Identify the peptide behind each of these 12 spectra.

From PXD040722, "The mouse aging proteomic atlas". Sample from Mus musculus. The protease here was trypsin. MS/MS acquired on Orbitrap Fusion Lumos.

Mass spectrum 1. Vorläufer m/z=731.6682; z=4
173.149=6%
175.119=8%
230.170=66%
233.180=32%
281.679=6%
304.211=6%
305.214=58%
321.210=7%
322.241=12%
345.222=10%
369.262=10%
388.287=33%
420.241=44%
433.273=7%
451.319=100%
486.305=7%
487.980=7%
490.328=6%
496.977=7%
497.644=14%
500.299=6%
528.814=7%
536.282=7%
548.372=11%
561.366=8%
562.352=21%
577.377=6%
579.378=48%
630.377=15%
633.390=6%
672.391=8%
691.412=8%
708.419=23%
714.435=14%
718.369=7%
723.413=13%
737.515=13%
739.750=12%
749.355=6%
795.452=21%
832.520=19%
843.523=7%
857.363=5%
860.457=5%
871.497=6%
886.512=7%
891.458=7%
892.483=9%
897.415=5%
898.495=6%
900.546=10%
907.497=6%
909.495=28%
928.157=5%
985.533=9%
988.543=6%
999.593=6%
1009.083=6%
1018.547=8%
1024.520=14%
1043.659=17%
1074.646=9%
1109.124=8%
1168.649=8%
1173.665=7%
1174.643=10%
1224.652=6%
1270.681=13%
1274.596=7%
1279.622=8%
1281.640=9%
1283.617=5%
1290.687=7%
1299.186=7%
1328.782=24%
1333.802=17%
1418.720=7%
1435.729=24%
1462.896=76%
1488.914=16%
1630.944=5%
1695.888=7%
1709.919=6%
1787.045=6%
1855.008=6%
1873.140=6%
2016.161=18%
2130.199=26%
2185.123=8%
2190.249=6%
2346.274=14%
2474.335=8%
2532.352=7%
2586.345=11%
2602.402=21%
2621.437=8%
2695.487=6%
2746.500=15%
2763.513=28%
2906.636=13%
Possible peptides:
1. [+304.2071]-K[+304.2071]C[+45.9877]IGK[+304.2071]PGGSLDNSEQK[+304.2071] (good)
Precursor neutral mass: 2922.644 Da
Interpreted peaks: y2-NH3(2+) at 281.679; whole tag at 305.214; b1(2+) at 369.262; y1 at 451.319; b5(3+) at 496.977; b3(2+) at 500.299; b4(2+) at 528.814; y2-H2O at 561.366; y2-NH3 at 562.352; y2 at 579.378; b11(3+) at 672.391; y3 at 708.419; y11(2+) at 718.369; b1 at 737.515; y4 at 795.452; b2 at 886.512; y5 at 909.495; b3 at 999.593; y6 at 1024.520; y11 at 1435.729; b5 at 1488.914; b9 at 1787.045

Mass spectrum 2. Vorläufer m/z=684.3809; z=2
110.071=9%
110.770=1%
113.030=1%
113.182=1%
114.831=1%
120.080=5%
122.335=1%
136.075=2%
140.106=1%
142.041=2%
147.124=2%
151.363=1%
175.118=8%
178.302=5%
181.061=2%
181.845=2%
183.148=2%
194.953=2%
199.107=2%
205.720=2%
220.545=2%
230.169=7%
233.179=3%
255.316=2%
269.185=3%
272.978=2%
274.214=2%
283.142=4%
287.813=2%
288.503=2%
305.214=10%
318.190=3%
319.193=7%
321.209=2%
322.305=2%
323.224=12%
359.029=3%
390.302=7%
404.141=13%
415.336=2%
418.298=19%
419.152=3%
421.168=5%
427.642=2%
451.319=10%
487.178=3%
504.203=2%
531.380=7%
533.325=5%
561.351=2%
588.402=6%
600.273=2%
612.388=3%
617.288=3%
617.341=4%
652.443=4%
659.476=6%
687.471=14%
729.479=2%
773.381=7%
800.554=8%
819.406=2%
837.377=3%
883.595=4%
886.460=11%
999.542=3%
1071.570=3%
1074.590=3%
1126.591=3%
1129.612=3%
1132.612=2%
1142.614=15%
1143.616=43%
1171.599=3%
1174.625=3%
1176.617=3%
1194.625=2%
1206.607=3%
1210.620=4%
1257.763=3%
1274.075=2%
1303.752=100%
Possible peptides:
1. [+304.2071]-LLGVLM[+15.9949]PC[+45.9877]R (good)
Precursor neutral mass: 1366.747 Da
Interpreted peaks: y1 at 175.118; whole tag at 305.214; a1 at 390.302; y3-NH3 at 404.141; b1 at 418.298; y3 at 421.168; y4-CH4SO at 504.203; b2 at 531.380; b3 at 588.402; y5-CH4SO at 617.288; a4 at 659.476; b4 at 687.471; y7-CH4SO at 773.381; b5 at 800.554; y7 at 837.377; b6-CH4SO at 883.595; y8-CH4SO at 886.460

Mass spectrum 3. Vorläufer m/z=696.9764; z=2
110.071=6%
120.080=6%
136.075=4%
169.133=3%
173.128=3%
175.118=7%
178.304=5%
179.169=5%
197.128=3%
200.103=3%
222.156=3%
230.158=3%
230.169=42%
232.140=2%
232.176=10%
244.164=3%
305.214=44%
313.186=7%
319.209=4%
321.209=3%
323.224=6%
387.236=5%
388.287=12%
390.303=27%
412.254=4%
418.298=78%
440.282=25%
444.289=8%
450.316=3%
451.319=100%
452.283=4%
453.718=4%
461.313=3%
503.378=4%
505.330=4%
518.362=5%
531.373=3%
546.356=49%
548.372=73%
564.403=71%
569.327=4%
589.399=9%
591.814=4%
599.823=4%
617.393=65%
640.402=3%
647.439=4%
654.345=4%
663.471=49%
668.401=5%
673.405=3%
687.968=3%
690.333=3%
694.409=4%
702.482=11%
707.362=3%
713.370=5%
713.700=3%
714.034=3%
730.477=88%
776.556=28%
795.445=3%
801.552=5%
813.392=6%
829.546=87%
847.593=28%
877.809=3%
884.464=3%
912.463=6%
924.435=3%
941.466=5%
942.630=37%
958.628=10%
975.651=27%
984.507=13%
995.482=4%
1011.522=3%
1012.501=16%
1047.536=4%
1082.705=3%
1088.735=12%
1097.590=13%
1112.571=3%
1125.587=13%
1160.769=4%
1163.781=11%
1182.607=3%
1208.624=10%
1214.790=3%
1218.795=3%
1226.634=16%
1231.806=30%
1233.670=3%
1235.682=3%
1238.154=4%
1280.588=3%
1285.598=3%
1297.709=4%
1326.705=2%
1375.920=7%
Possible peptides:
1. [TMTpro]-LQALVLK[TMTpro] (firm)
Precursor neutral mass: 1391.938 Da
Interpreted peaks: int(QA) at 200.103; whole tag at 305.214; int(QAL) at 313.186; a1 at 390.303; int(QALV) at 412.254; b1 at 418.298; y1 at 451.319; a2 at 518.362; b2 at 546.356; y2 at 564.403; a3 at 589.399; b3 at 617.393; y3 at 663.471; precursor-H2O(2+) at 687.968; a4 at 702.482; b4 at 730.477; y4 at 776.556; a5 at 801.552; b5 at 829.546; y5 at 847.593; b6 at 942.630; y6-NH3 at 958.628; y6 at 975.651

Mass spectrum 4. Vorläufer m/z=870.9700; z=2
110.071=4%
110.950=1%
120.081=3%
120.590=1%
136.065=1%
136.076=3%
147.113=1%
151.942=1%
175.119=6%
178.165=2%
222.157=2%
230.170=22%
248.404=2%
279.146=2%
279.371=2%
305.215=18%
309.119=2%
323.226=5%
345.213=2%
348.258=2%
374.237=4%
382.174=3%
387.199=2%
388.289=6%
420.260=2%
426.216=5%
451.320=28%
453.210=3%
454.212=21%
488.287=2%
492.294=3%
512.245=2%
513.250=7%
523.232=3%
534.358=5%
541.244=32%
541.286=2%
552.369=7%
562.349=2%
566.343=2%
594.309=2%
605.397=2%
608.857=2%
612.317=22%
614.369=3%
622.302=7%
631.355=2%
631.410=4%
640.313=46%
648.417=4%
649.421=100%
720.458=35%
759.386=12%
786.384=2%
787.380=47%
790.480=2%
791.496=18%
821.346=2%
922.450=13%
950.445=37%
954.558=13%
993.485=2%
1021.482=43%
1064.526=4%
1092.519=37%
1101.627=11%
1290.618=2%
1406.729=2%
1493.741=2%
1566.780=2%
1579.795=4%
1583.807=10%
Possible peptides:
1. [+304.2071]-C[+45.9877]SVFYAAPTK[+304.2071] (good)
Precursor neutral mass: 1739.925 Da
Interpreted peaks: F immonium at 120.081; Y immonium at 136.076; whole tag at 305.215; int(FYA) at 382.174; a1 at 426.216; y1 at 451.320; int(FYAA) at 453.210; b1 at 454.212; a2 at 513.250; b2-H2O at 523.232; y2-H2O at 534.358; b2 at 541.244; y2 at 552.369; a3 at 612.317; b3-H2O at 622.302; y3-H2O at 631.410; b3 at 640.313; y3 at 649.421; y4 at 720.458; a4 at 759.386; b4 at 787.380; y5 at 791.496; a5 at 922.450; b5 at 950.445; y6 at 954.558; a6 at 993.485; b6 at 1021.482; a7 at 1064.526; b7 at 1092.519; y7 at 1101.627; b9 at 1290.618

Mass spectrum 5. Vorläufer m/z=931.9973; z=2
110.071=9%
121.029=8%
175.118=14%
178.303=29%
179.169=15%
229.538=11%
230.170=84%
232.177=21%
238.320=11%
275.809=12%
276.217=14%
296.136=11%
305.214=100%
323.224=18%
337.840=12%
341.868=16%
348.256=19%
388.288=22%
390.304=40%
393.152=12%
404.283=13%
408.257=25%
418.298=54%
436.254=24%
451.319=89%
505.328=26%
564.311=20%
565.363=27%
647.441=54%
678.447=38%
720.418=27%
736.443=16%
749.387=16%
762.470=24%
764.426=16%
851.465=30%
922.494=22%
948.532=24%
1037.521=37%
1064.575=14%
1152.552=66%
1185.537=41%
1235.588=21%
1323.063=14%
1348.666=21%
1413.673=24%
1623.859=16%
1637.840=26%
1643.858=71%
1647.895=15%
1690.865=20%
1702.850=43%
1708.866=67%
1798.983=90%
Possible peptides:
1. [TMTpro]-LSSQMADDM[Oxidation]LK[TMTpro] (firm)
Precursor neutral mass: 1861.980 Da
Interpreted peaks: whole tag at 305.214; a1 at 390.304; b1 at 418.298; y1 at 451.319; b2 at 505.328; y3-CH4SO at 647.441; b4 at 720.418; y4-CH4SO at 762.470; b5 at 851.465; b6 at 922.494; y6-CH4SO at 948.532; b7 at 1037.521; b8 at 1152.552; b9-CH4SO at 1235.588; b10-CH4SO at 1348.666

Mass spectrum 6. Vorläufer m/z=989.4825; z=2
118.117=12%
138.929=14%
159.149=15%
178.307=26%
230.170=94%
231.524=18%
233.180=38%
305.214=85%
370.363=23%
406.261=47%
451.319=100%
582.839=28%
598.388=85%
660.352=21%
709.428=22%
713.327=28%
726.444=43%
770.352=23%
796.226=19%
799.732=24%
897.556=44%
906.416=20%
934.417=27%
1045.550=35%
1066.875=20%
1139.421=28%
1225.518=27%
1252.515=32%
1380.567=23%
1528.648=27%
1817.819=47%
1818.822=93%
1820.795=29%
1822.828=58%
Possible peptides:
1. [+304.2071]-TGTC[+45.9877]GYC[+45.9877]GLQFK[+304.2071] (good)
Precursor neutral mass: 1976.950 Da
Interpreted peaks: whole tag at 305.214; b1 at 406.261; y1 at 451.319; y2 at 598.388; y3-NH3 at 709.428; b4 at 713.327; y3 at 726.444; b5 at 770.352; y6 at 1045.550; b8 at 1139.421; b9 at 1252.515; b10 at 1380.567

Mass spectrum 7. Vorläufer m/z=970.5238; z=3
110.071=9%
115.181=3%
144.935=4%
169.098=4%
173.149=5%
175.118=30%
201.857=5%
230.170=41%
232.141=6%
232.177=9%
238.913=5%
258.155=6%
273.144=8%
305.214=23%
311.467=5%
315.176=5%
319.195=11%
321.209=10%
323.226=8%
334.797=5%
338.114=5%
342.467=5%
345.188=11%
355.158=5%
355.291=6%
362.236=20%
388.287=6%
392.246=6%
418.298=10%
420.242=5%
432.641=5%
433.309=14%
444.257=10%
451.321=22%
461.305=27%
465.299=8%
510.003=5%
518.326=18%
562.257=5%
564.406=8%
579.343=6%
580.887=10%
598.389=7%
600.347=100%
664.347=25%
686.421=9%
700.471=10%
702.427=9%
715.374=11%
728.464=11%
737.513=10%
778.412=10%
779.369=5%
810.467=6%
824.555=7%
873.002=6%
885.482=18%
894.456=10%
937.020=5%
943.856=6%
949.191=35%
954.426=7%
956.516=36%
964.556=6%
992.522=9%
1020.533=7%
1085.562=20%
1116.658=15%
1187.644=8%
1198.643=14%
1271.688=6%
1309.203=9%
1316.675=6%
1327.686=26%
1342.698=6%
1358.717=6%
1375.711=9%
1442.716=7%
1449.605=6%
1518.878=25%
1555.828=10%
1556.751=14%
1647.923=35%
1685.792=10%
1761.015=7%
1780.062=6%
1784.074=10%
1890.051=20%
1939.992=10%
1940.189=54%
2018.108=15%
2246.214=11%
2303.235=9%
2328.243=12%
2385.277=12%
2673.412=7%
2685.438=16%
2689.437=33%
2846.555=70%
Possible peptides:
1. [TMTpro]-GVGPIK[TMTpro]ENDEIEAGIDGVVSM[Oxidation]R (firm)
Precursor neutral mass: 2908.550 Da
Interpreted peaks: y1 at 175.118; y2-CH4SO at 258.155; whole tag at 305.214; y3-CH4SO at 345.188; b1 at 362.236; a2 at 433.309; y4-CH4SO at 444.257; b2 at 461.305; b3 at 518.326; b6(2+) at 580.887; y6-CH4SO at 600.347; y6 at 664.347; a5 at 700.471; b8(2+) at 702.427; y7-CH4SO at 715.374; b5 at 728.464; y7 at 779.369; y9-CH4SO at 885.482; b12-NH3(2+) at 937.020; precursor-CH4SO(3+) at 949.191; y10-CH4SO at 956.516; y11-CH4SO at 1085.562; y12-CH4SO at 1198.643; y13-CH4SO at 1327.686; y14-CH4SO at 1442.716; b9 at 1518.878; y15-CH4SO at 1556.751; b10 at 1647.923; y16-CH4SO at 1685.792; b11 at 1761.015; b12 at 1890.051; b14 at 2018.108; b16 at 2246.214; b17 at 2303.235; y19-CH4SO at 2328.243; b18-NH3 at 2385.277

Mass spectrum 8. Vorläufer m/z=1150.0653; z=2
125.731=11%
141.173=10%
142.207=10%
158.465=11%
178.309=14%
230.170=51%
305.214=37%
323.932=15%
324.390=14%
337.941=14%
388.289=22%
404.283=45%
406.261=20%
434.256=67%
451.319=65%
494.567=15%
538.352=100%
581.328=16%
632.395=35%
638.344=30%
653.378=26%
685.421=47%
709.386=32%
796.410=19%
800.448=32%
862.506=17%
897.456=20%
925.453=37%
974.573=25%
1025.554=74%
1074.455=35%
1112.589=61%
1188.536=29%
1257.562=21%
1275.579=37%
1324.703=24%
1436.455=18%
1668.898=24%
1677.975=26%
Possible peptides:
1. [+304.2071]-EFGASEC[+45.9877]ISPQDFSK[+304.2071] (good)
Precursor neutral mass: 2298.116 Da
Interpreted peaks: whole tag at 305.214; a1 at 406.261; b1 at 434.256; y1 at 451.319; y2 at 538.352; b2 at 581.328; b3 at 638.344; y3 at 685.421; b4 at 709.386; b5 at 796.410; y4 at 800.448; b6 at 925.453; y6 at 1025.554; b7 at 1074.455; y7 at 1112.589

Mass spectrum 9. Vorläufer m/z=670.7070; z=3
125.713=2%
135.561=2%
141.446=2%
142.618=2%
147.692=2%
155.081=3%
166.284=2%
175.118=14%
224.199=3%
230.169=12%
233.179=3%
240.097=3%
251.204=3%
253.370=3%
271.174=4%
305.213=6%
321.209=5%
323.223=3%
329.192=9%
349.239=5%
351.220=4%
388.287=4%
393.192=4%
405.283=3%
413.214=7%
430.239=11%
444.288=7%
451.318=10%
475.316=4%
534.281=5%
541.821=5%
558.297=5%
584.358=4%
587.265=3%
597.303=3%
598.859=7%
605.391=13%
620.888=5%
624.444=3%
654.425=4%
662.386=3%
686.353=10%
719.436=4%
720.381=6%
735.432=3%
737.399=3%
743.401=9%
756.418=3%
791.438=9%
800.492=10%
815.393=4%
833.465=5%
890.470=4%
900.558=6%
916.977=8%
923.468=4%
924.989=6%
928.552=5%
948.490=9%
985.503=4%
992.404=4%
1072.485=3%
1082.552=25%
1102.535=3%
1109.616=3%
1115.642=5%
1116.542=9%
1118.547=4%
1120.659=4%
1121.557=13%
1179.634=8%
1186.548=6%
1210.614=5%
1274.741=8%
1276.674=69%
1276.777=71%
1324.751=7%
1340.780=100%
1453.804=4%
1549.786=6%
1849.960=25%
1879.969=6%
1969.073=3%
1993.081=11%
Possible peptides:
1. [TMTpro]-RPLEQPGLEQQPSAR (firm)
Precursor neutral mass: 2009.099 Da
Interpreted peaks: y1 at 175.118; b2-NH3(2+) at 271.174; whole tag at 305.213; y4-NH3 at 413.214; y4 at 430.239; b7(2+) at 541.821; y5 at 558.297; y11-NH3(2+) at 597.303; b3-NH3 at 654.425; y6 at 686.353; b4 at 800.492; y7 at 815.393; a5 at 900.558; b5 at 928.552; y9 at 985.503; y10 at 1082.552; y11 at 1210.614; b9 at 1324.751; y14 at 1549.786

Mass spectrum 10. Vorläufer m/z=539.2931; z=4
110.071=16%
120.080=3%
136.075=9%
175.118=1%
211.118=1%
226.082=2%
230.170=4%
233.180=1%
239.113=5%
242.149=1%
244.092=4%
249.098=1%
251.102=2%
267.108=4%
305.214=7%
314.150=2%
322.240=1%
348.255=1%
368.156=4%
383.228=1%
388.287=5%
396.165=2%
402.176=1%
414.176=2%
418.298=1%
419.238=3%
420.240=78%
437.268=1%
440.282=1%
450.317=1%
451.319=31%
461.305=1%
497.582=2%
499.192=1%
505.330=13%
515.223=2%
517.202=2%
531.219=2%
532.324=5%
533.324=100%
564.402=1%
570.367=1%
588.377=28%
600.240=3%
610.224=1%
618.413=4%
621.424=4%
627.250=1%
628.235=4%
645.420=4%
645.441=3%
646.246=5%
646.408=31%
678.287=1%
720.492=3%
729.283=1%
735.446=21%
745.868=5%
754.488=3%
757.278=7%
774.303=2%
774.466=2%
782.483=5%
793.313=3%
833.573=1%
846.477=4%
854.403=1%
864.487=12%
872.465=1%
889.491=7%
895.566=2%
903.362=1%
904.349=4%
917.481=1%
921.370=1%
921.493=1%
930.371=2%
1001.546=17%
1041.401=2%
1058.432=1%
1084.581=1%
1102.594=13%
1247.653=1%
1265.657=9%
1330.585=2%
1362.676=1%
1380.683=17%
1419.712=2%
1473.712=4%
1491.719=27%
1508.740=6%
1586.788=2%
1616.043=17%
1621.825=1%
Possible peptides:
1. [TMTpro]-DILQDYTHEFHK[TMTpro] (firm)
Precursor neutral mass: 2153.143 Da
Interpreted peaks: H immonium at 110.071; F immonium at 120.080; Y immonium at 136.075; int(TH-CO) at 211.118; int(TH) at 239.113; int(LQ) at 242.149; int(QD) at 244.092; int(HE-H2O) at 249.098; int(HE) at 267.108; whole tag at 305.214; int(THE) at 368.156; int(HEF-H2O) at 396.165; int(YTH) at 402.176; int(HEF) at 414.176; b1 at 420.240; y1 at 451.319; a2 at 505.330; int(THEF) at 515.223; int(DYTH) at 517.202; int(YTHE) at 531.219; b2 at 533.324; y2-H2O at 570.367; y2 at 588.377; a3 at 618.413; b3 at 646.408; y3 at 735.446; y9-H2O(2+) at 745.868; b4 at 774.466; y4-H2O at 846.477; y4 at 864.487; b5-NH3 at 872.465; b5 at 889.491; y5 at 1001.546; y6-H2O at 1084.581; y6 at 1102.594; y7-H2O at 1247.653; y7 at 1265.657; y8-H2O at 1362.676; y8 at 1380.683; b9 at 1419.712; y9-NH3 at 1491.719; y9 at 1508.740; y10 at 1621.825

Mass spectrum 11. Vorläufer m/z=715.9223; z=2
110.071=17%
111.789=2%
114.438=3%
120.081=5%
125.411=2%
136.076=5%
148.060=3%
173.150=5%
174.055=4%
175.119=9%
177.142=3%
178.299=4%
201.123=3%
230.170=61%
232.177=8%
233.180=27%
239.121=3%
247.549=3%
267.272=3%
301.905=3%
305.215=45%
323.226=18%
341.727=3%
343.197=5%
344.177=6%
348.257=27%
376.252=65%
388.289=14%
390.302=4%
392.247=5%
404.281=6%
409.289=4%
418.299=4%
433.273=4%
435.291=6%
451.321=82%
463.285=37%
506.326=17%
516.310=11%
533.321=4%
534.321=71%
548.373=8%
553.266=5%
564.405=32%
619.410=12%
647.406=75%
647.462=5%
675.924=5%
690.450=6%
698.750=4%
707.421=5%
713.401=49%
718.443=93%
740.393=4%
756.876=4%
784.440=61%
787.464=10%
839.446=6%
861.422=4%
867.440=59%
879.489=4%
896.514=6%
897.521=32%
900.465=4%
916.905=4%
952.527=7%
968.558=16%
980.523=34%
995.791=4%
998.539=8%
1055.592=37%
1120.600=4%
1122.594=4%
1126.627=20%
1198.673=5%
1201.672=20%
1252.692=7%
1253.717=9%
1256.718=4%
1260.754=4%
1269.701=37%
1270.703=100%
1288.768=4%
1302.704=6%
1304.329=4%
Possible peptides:
1. [+304.2071]-ASALAC[+45.9877]LK[+304.2071] (good)
Precursor neutral mass: 1429.830 Da
Interpreted peaks: whole tag at 305.215; int(SALA) at 343.197; a1 at 348.257; b1 at 376.252; a2 at 435.291; y1 at 451.321; b2 at 463.285; a3 at 506.326; b3-H2O at 516.310; b3 at 534.321; y2 at 564.405; a4 at 619.410; b4 at 647.406; a5 at 690.450; y3 at 713.401; b5 at 718.443; y4 at 784.440; a6 at 839.446; b6 at 867.440; y5 at 897.521; a7 at 952.527; y6 at 968.558; b7 at 980.523; y7 at 1055.592

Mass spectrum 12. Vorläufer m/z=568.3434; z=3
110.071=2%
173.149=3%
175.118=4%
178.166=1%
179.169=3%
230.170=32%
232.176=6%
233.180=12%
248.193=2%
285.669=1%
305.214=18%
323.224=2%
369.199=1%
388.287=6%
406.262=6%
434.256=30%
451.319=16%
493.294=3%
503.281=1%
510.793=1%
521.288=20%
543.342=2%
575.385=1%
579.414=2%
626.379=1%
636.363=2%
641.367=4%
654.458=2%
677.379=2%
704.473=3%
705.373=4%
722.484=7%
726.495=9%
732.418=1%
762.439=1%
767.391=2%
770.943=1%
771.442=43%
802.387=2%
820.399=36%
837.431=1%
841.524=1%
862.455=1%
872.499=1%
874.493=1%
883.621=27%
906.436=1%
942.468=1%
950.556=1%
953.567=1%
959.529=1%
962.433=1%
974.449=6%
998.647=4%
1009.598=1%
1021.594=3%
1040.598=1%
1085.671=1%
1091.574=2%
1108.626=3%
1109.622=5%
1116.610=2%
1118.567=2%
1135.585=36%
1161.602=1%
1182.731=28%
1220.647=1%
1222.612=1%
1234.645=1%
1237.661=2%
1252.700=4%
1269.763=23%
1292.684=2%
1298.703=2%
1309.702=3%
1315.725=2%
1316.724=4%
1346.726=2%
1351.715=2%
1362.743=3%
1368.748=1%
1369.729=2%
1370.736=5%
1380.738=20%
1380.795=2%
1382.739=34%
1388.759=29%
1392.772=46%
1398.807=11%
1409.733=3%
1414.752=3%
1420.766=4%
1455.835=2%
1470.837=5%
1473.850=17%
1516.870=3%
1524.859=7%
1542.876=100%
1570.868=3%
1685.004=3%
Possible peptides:
1. [TMTpro]-ESPSDK[TMTpro]K[TMTpro] (firm)
Precursor neutral mass: 1702.008 Da
Interpreted peaks: whole tag at 305.214; a1 at 406.262; b1 at 434.256; y1 at 451.319; a2 at 493.294; b2-H2O at 503.281; b2 at 521.288; y4(2+) at 543.342; y6-H2O(2+) at 626.379; a4 at 677.379; b4 at 705.373; int(PSDK[TMTpro]) at 732.418; b5-H2O at 802.387; b5 at 820.399; y2 at 883.621; y3 at 998.647; y4 at 1085.671; y5 at 1182.731; b6 at 1252.700; y6 at 1269.763